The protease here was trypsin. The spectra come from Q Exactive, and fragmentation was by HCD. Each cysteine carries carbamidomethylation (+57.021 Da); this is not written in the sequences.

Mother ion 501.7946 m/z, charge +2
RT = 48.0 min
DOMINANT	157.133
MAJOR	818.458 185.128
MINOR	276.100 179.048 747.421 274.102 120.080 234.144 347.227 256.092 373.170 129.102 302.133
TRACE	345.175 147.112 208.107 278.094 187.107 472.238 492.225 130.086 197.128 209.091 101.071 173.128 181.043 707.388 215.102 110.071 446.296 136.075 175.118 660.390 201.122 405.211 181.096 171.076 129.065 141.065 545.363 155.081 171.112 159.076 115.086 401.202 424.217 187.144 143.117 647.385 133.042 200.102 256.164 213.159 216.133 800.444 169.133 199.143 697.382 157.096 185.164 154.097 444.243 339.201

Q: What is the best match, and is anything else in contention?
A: AIASDVVLSK
Posterior probability: 99%

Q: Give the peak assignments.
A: y1 147.112 | y2 234.144 | y3 347.227 | y4 446.296 | y5 545.363 | y6 660.390 | y7 747.421 | y8 818.458 | b2 185.128 | b3 256.164 | y1-18 129.102 | y1-17 130.086 | y2-18 216.133 | y8-18 800.444 | a2 157.133 | int(AS-18) 141.065 | int(AS) 159.076 | int(LS-28) 173.128 | int(VL-28) 185.164 | int(DV-28) 187.107 | int(VV) 199.143 | int(LS) 201.122 | int(VL) 213.159 | int(DV) 215.102 | int(ASD-18) 256.092 | int(ASD) 274.102 | int(SDV) 302.133 | int(ASDV) 373.170 | int(SDVV) 401.202

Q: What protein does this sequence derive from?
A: V-type proton ATPase 21 kDa proteolipid subunit c'' (bma-vha-4, A0A0H5S4F3), residues 121 to 130.

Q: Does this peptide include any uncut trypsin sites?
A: The peptide contains none.